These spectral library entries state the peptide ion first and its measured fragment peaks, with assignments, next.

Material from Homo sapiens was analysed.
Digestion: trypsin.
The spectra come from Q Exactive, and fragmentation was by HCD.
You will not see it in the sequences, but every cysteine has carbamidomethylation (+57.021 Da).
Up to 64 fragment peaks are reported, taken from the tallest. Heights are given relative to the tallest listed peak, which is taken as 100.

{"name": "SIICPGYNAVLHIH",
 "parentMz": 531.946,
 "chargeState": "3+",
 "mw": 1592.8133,
 "peak_list": {"101.071": 3,"102.055": 5,"104.053": 9,"110.072": [28, "immonium H"],"115.087": 4,"116.053": 4,"120.081": 10,"128.108": 6,"129.102": 7,"130.086": 4,"131.118": 20,"133.043": [8, "immonium C(cam)"],"136.076": [27, "immonium Y"],"143.082": 3,"143.118": 4,"147.113": 7,"155.082": [11, "int. PG"],"156.077": [39, "y1"],"157.133": 6,"159.092": 7,"171.077": 4,"173.129": [100, "a2"],"175.119": 4,"183.113": [3, "b2-H2O"],"197.128": 3,"199.181": 3,"201.124": [27, "b2"],"223.156": 5,"245.096": 9,"246.127": [7, "int. IC-CO"],"251.151": [12, "y2-H2O"],"257.096": 6,"269.161": [11, "y2"],"273.090": 2,"274.122": [11, "int. IC"],"314.207": [5, "b3"],"315.113": [4, "int. CPG"],"318.145": [4, "int. PGY"],"333.191": 6,"350.219": [4, "int. VLH"],"361.200": 3,"364.235": [6, "int. LHI"],"406.219": [8, "y3"],"432.192": 4,"486.197": 3,"503.222": [4, "int. PGYNA"],"519.304": [11, "y4"],"560.800": [13, "y10++"],"577.261": 3,"602.295": [3, "int. PGYNAV"],"618.378": [4, "y5"],"640.814": [2, "y11++"],"641.313": [3, "y11++ M+1"],"689.406": [4, "y6"],"690.334": 4,"715.376": 2,"791.394": 8,"793.427": 2,"803.450": [4, "y7"],"852.437": 7,"965.520": 5,"966.525": [6, "y8"],"1023.534": [3, "y9"],"1120.585": [8, "y10"]}}
ID confidence: very high

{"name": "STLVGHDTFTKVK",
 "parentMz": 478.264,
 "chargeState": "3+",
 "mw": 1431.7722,
 "peak_list": {"101.071": 3,"110.072": [40, "immonium H"],"116.071": 100,"120.081": [12, "immonium F"],"129.102": [96, "y1-H2O"],"130.086": [26, "y1-NH3"],"136.076": 3,"143.081": 55,"147.113": [45, "y1"],"161.092": [67, "a2"],"167.093": [15, "int. GH-CO"],"169.133": 4,"171.076": [15, "b2-H2O"],"178.061": 7,"183.149": 3,"185.165": [33, "int. LV-CO"],"187.144": [25, "int. TL-CO"],"189.087": [46, "b2"],"195.088": [26, "int. GH"],"197.128": [7, "int. TL-H2O"],"213.160": [8, "int. LV"],"215.139": [9, "int. TL"],"228.171": [5, "y2-H2O"],"230.150": [12, "int. TK"],"246.181": [24, "y2"],"253.093": [9, "int. HD"],"256.165": 5,"263.139": 6,"284.160": [19, "b3-H2O"],"294.155": [9, "int. VGH"],"310.114": [10, "int. GHD"],"374.276": [6, "y3"],"379.245": 4,"409.182": [6, "int. VGHD"],"411.162": [3, "int. GHDT"],"443.722": 3,"444.225": 4,"465.199": [4, "int. DTFT"],"475.322": [10, "y4"],"488.266": [23, "y8++"],"493.259": 3,"499.257": 7,"507.773": [7, "y9-H2O++"],"516.777": [37, "y9++"],"540.219": 3,"557.310": [6, "y10-H2O++"],"558.225": 4,"566.311": [34, "y10++"],"613.850": [4, "y11-H2O++"],"622.393": [6, "y5"],"622.853": [18, "y11++"],"659.275": 4,"692.359": 5,"723.438": [13, "y6"],"758.344": 3,"787.373": 6,"838.466": [25, "y7"],"853.424": 3,"868.433": 6,"871.431": 4,"886.440": 8,"967.504": 3,"975.524": [3, "y8"],"1032.545": [16, "y9"]}}
ID confidence: very high

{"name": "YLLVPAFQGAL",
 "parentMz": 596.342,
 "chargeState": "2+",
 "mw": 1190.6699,
 "peak_list": {"101.071": [20, "immonium Q"],"102.055": 4,"102.068": 19,"114.092": [7, "y1-H2O"],"117.091": 4,"120.081": [88, "immonium F"],"124.081": 17,"129.065": [9, "int. GA"],"131.070": 5,"132.102": [42, "y1"],"133.061": 3,"133.086": 85,"136.076": [56, "immonium Y"],"141.102": [8, "int. PA-CO"],"146.093": 10,"155.099": 14,"157.133": 10,"159.091": 5,"164.104": 5,"165.102": 4,"166.086": 5,"169.097": [23, "int. PA"],"175.096": 4,"177.112": 32,"185.128": [23, "y2-H2O"],"185.165": [11, "int. LV-CO"],"186.087": [8, "int. QG"],"199.125": 8,"203.138": [9, "y2"],"213.159": [5, "int. LV"],"219.149": 15,"221.139": 9,"227.175": [5, "int. LL"],"242.149": [4, "y3-H2O"],"247.144": 10,"249.159": [58, "a2"],"257.123": [6, "int. QGA"],"261.123": 4,"261.159": 4,"263.139": 4,"265.153": 7,"276.134": [12, "int. FQ"],"277.154": [100, "b2"],"287.175": 9,"316.164": [15, "int. PAF"],"332.196": 29,"333.154": [5, "int. FQG"],"333.192": 8,"337.148": 6,"370.208": [7, "y4-H2O"],"380.189": 3,"388.218": [5, "y4"],"390.239": [35, "b3"],"404.193": [4, "int. AFQG"],"416.226": 3,"444.223": [19, "int. PAFQ"],"461.310": [5, "a4"],"468.305": 3,"489.309": [9, "b4"],"501.246": [8, "int. PAFQG"],"544.285": 4,"572.281": [8, "int. PAFQGA"],"657.395": [7, "b6"],"703.377": [16, "y7"]}}
ID confidence: very high

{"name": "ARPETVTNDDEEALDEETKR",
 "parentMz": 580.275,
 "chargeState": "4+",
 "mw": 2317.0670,
 "peak_list": {"101.071": 15,"102.056": [24, "immonium E"],"110.072": 23,"120.081": 15,"129.066": 12,"129.103": 100,"130.065": 12,"130.087": 11,"136.076": 31,"147.113": 16,"156.077": 23,"157.134": 13,"159.092": 12,"173.129": [16, "int. TV-CO"],"175.119": [50, "y1"],"185.056": 12,"185.165": 14,"198.125": 12,"199.181": 30,"201.087": [14, "int. EA"],"201.124": [16, "int. TV"],"211.120": [33, "b2-NH3"],"216.098": [19, "int. TN"],"217.081": [17, "int. DE-CO"],"227.103": [12, "int. PE"],"227.176": 13,"228.145": [23, "b2"],"230.077": [20, "int. ND"],"231.061": [16, "int. DD"],"245.077": [20, "int. DE"],"246.156": 11,"259.093": [13, "int. EE"],"378.207": [15, "b7++"],"404.260": [16, "y3"],"445.734": [12, "y7++"],"454.240": [40, "b4"],"466.250": 22,"481.253": [26, "y8++"],"511.262": 11,"527.292": [21, "a5"],"533.306": [19, "y4"],"537.278": [47, "b5-H2O"],"545.773": [15, "y9++"],"555.289": [92, "b5"],"560.279": 40,"601.286": [15, "y10-H2O++"],"610.305": 11,"626.364": [27, "a6"],"654.358": [61, "b6"],"659.344": 14,"662.349": [27, "y5"],"667.802": [17, "y11++"],"725.320": [21, "y12++"],"755.406": [12, "b7"],"777.377": [69, "y6"],"782.344": [15, "y13++"],"782.840": [18, "y13++ M+1"],"832.865": [12, "y14++"],"833.374": [18, "y14++ M+1"],"890.461": [40, "y7"],"931.501": 23,"932.478": 25,"961.497": [53, "y8"],"1090.539": [24, "y9"]}}
ID confidence: very high